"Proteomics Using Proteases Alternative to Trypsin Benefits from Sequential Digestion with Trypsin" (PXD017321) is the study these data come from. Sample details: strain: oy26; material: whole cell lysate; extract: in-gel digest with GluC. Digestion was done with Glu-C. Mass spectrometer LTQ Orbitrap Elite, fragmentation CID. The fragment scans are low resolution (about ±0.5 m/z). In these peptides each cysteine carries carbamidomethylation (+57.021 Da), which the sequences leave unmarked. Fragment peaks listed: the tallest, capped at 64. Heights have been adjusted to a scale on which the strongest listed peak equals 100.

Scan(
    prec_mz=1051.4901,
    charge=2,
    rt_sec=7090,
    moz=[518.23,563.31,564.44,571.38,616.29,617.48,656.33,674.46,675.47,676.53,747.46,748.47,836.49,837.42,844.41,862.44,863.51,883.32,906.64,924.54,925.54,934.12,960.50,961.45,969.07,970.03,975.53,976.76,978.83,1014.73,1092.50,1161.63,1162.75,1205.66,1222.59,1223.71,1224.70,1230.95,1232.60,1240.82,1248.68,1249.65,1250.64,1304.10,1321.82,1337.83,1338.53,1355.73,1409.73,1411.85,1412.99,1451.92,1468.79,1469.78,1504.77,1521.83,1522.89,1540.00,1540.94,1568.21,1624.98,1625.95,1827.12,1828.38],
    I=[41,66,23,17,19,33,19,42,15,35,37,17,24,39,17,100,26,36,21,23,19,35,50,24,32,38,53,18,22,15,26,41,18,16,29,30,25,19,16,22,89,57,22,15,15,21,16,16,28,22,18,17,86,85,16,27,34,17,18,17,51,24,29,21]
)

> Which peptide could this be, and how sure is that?
QFSDGVGYSWIDALKDTAE
Certainty: 99%
Not ruled out: n/a

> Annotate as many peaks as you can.
y8 at 862.44, y11 at 1248.68, y13 at 1468.79, y13+i at 1469.78, y5 at 563.31, y11+i at 1249.65, y9 at 975.53, y15 at 1624.98, b5-17 at 518.23, y10 at 1161.63, b8-17 at 837.42, y7 at 747.46, y6 at 676.53, b11-18 at 1222.59, b13-17 at 1409.73, b14-18 at 1521.83, y8+i at 863.51, b8-18 at 836.49, y15+i at 1625.95, y5+i at 564.44, y12 at 1411.85, b6-18 at 616.29, y12+i at 1412.99, y10+i at 1162.75, y7+i at 748.47, y8-18 at 844.41, b12-17 at 1338.53, b12 at 1355.73

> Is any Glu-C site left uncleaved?
Count: 0.

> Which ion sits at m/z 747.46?
The ion y7 accounts for m/z 747.46: the last 7 residues (ALKDTAE), charge 1+.

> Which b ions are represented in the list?
b12.

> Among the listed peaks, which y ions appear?
y5, y6, y7, y8, y9, y10, y11, y12, y13 and y15.